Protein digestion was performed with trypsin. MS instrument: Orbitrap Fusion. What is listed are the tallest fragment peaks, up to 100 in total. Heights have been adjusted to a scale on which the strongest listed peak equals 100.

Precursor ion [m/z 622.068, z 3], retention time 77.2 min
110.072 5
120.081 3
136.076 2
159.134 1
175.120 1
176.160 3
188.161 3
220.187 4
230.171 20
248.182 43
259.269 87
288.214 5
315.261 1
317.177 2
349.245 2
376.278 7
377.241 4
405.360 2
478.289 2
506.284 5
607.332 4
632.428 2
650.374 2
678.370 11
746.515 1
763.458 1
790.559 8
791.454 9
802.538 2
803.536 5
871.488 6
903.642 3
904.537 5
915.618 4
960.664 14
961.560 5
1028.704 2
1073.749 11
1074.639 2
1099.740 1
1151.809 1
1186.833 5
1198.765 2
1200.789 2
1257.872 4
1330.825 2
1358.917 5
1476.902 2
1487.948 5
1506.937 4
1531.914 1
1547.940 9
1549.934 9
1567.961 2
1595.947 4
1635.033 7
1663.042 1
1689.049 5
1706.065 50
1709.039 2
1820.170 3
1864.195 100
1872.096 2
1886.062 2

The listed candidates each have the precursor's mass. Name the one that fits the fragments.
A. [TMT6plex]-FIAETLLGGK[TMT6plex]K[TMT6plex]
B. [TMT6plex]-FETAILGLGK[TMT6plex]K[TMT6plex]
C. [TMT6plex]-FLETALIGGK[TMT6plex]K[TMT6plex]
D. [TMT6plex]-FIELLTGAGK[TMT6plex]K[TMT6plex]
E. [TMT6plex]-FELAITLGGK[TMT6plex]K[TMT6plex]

B, i.e. [TMT6plex]-FETAILGLGK[TMT6plex]K[TMT6plex]. Matched b and y ions stand at 9 for A, 16 for B, 9 for C, 5 for D and 9 for E.

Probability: 99%
Assigned peaks:
120.081 → immonium F
230.171 → whole tag
349.245 → a1
376.278 → y1
377.241 → b1
478.289 → a2
506.284 → b2
607.332 → b3
650.374 → a4
678.370 → b4
763.458 → a5
790.559 → y3
791.454 → b5
903.642 → y4
904.537 → b6
960.664 → y5
961.560 → b7
1073.749 → y6
1074.639 → b8
1186.833 → y7
1257.872 → y8
1358.917 → y9
1864.195 → precursor